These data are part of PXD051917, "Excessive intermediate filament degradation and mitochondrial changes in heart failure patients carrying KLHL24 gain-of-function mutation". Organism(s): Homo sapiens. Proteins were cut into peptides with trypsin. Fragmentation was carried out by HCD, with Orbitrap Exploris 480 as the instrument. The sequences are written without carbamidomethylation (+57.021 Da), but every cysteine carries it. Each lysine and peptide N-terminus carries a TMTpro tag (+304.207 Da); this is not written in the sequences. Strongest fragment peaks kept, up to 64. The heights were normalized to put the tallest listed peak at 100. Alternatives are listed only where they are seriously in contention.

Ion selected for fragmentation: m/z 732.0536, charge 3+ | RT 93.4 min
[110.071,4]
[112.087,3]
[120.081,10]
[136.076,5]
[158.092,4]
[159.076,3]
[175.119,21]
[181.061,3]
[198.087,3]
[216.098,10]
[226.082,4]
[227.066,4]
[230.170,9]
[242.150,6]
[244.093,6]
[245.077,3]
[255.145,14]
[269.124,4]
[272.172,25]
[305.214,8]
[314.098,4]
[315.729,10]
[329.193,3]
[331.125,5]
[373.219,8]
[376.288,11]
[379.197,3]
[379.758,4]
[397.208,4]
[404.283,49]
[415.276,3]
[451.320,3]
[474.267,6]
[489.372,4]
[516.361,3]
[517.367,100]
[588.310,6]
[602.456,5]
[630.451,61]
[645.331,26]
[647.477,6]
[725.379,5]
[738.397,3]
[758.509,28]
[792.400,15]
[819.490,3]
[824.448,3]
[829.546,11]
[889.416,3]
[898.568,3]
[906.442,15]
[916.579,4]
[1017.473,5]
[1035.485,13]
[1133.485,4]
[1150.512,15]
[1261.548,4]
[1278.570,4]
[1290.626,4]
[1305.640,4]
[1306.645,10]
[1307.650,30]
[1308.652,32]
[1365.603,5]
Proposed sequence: VLLQASQDENFGNTTPR
ID confidence: high
Other possibilities: -
Modified residues: only the fixed ones | Calculated mass: 2193.1351 Da | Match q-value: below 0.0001 | Precursor neutral mass: 2193.139 Da | Order not fixed by the main ion series: none
Ion assignments: 112.087 imm. R-NH3; 120.081 imm. F; 158.092 y1-NH3; 159.076 internal-AS; 175.119 y1; 198.087 internal-SQ-H2O; 216.098 internal-SQ; 227.066 internal-DE-H2O; 242.150 internal-LQ; 244.093 internal-QD; 245.077 internal-DE; 255.145 y2-NH3; 272.172 y2; 305.214 whole tag; 331.125 internal-SQD; 373.219 y3; 376.288 a1; 404.283 b1; 474.267 y4; 489.372 a2; 517.367 b2; 588.310 y5; 602.456 a3; 630.451 b3; 645.331 y6; 758.509 b4; 792.400 y7; 829.546 b5; 889.416 y8-NH3; 898.568 b6-H2O; 906.442 y8; 916.579 b6; 1017.473 y9-H2O; 1035.485 y9; 1133.485 y10-NH3; 1150.512 y10; 1261.548 y11-NH3; 1278.570 y11; 1365.603 y12